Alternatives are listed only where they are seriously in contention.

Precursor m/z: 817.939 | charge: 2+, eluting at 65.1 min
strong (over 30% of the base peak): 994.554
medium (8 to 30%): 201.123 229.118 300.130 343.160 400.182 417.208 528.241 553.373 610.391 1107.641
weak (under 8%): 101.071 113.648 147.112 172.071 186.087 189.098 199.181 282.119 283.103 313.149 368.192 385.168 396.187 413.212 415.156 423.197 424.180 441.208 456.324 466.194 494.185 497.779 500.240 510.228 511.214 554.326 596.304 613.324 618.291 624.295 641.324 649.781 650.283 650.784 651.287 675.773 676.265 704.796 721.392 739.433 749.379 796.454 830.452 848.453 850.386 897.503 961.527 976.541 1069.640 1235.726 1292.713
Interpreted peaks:
994.554	y(10)
300.130	int(NGQ)
528.241	b(5)
201.123	a(2)
1107.641	y(11)
610.391	y(6)
229.118	b(2)
400.182	b(4)
343.160	b(3)
553.373	y(5)
641.324	b(6)
511.214	b(5)-NH3
796.454	y(8)
1292.713	y(13)
976.541	y(10)-H2O
497.779	y(10)²⁺
897.503	y(9)
172.071	int(NG)
101.071	imm. Q
186.087	int(GQ)
624.295	b(6)-NH3
510.228	b(5)-H2O
147.112	y(1)
413.212	int(INGQ)
613.324	a(6)
385.168	int(PTGE)
739.433	y(7)
554.326	y(11)²⁺
Proposed peptide: N[+0.9840]INGQIPTGEGPPLVK - fairly high, 95%; alternatively NIN[+0.9840]GQIPTGEGPPLVK - very low, 5%
Too few site-determining ions to place the modification firmly.
PTMs: deamidation on N1
Formula: C72H119N19O24
Theoretical neutral mass: 1633.8675 Da
Matched intensity: 76%
From protein: Protein 4.1 (EPB41, P11171)
Location: 718-733
Protein's organism: Homo sapiens
Observed mass: 1633.863 Da
Order taken from the database: N1-I2, P12-V15

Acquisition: Biological source: Homo sapiens. Fragmented using HCD.